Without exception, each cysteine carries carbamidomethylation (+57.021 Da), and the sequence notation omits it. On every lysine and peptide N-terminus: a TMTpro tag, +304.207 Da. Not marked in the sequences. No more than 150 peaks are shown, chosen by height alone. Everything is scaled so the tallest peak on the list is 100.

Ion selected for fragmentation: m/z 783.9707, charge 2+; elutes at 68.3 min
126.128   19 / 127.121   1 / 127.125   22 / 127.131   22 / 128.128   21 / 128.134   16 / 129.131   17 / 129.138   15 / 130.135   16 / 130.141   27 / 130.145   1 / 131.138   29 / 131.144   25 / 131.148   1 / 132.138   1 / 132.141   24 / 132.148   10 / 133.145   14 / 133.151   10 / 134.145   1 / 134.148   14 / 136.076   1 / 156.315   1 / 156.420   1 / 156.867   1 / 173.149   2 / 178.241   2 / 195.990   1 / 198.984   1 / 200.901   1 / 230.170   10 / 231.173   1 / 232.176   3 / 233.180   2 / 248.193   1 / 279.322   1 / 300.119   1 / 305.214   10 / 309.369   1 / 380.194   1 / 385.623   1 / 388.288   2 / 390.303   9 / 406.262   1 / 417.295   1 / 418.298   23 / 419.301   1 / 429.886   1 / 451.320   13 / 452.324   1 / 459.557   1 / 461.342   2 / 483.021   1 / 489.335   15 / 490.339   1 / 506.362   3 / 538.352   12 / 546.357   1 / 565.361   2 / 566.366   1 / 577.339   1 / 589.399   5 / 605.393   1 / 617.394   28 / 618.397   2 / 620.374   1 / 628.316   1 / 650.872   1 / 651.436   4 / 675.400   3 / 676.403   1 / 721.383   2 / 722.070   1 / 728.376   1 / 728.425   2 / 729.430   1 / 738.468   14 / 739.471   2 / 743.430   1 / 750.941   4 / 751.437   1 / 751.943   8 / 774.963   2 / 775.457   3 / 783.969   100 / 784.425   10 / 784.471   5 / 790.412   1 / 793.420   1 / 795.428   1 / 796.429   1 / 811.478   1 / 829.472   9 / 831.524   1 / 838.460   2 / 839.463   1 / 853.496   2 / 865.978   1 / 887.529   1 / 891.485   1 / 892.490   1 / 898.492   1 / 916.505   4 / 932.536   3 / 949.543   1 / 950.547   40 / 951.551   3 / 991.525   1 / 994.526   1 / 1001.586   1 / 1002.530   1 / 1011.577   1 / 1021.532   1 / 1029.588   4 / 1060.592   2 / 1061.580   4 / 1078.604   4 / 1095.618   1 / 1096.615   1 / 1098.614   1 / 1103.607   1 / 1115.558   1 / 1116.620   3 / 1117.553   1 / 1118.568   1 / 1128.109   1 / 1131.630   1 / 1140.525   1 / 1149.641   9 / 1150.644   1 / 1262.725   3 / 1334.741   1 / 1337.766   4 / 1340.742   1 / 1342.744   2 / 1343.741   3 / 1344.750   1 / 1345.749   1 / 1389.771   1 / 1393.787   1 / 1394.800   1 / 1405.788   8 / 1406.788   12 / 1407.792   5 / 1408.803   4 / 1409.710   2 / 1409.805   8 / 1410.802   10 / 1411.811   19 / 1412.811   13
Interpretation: LAQPDSLSK
Reliability: firm, 99%
Chemical formula: C57[13C]14H121N13[15N]4O21 | Calculated monoisotopic mass: 1565.9274 Da | Precursor error: -0.4 ppm | Share of listed intensity explained: 76% | Backbone bonds with an ion: 8 of 8 | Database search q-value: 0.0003 | Protein match: MIF4G domain-containing protein (MIF4GD, A9UHW6) | Position in protein: 136-144 | Organism: Homo sapiens | Measured neutral mass: 1565.927 Da | Order not shown by the fragments: none
What each peak is:
mz,ion
126.128,tag reporter
127.121,tag reporter
127.125,tag reporter
127.131,tag reporter
128.128,tag reporter
128.134,tag reporter
129.131,tag reporter
129.138,tag reporter
130.135,tag reporter
130.141,tag reporter
130.145,tag reporter
131.138,tag reporter
131.144,tag reporter
131.148,tag reporter
132.138,tag reporter
132.141,tag reporter
132.148,tag reporter
133.145,tag reporter
133.151,tag reporter
134.145,tag reporter
134.148,tag reporter
300.119,int PDS
305.214,whole tag
390.303,a1
418.298,b1
419.301,b1 iso1
451.320,y1
452.324,y1 iso1
461.342,a2
489.335,b2
490.339,b2 iso1
538.352,y2
589.399,a3
617.394,b3
618.397,b3 iso1
651.436,y3
738.468,y4
739.471,y4 iso1
774.963,precursor-H2O++
775.457,precursor-NH3++
783.969,precursor++
784.471,precursor++ iso1
829.472,b5
853.496,y5
898.492,b6-H2O
916.505,b6
932.536,y6-H2O
950.547,y6
951.551,y6 iso1
1011.577,b7-H2O
1029.588,b7
1060.592,y7-H2O
1061.580,y7-NH3
1078.604,y7
1098.614,b8-H2O
1116.620,b8
1131.630,y8-H2O
1149.641,y8
1150.644,y8 iso1

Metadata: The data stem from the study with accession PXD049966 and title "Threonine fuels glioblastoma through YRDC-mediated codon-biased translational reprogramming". Species of origin: Homo sapiens. Recorded for this sample: strain: GSC456; material: glioblastoma stem cells; health: glioblastoma; fraction: 04. The enzyme used for digestion was trypsin. These are HCD spectra acquired on Orbitrap Fusion Lumos.